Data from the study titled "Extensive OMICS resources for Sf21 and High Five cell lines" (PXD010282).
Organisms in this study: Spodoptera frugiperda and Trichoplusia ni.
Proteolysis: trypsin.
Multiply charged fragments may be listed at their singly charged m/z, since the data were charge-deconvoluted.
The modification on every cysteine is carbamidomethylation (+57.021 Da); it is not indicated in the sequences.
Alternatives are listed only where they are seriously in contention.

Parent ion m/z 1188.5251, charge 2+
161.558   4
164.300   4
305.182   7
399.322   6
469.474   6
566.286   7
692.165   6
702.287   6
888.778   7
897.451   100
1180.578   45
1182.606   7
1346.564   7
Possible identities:
* GESTDGSGVEYNPWPSFNFTGK [low, 60%]
* anything else [low, 40%]
Neutral mass: 2375.036 Da
Assignments:
| m/z | ion |
|---|---|
| 305.182 | y3 |
| 566.286 | y5 |
| 897.451 | y8 |
| 1180.578 | y10 |